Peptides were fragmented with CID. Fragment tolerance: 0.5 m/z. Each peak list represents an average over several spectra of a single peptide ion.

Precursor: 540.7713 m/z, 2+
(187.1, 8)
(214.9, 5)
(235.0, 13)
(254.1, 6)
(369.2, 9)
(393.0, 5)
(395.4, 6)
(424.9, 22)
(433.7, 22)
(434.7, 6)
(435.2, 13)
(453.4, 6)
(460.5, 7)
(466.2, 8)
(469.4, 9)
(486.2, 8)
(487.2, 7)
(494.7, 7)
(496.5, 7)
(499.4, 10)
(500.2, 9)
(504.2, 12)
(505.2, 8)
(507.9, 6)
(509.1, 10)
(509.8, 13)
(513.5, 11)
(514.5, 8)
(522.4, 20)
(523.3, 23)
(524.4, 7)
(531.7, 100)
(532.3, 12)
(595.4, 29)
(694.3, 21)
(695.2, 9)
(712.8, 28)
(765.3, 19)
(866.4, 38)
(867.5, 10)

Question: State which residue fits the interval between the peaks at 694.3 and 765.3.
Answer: For a gap of 71.0, the match is alanine (A), with residue mass 71.0.

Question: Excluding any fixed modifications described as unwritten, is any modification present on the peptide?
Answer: Yes, this peptide carries oxidation on M7.

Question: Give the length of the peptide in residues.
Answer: Number of residues: 10.

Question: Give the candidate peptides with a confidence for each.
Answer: TLTAVEM[+15.9949]GSR
Estimated confidence: very strong
Alternative assignments: n/a

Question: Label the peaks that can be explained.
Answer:
mz,ion
187.1,a2
369.2,b4-H2O
433.7,y8++
466.2,y4
486.2,b5
531.7,prec-H2O++
694.3,y6
695.2,y6 iso1
765.3,y7
866.4,y8
867.5,y8 iso1

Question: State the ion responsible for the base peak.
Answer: At m/z 531.7 the ion is prec-H2O++, which denotes the whole peptide after loss of water.

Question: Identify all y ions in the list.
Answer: y4, y6, y7 and y8.

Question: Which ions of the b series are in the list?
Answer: b5.

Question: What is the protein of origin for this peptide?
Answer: Serine/threonine-protein kinase rio2 (rio2, Q9P7W5), residues 19 to 28.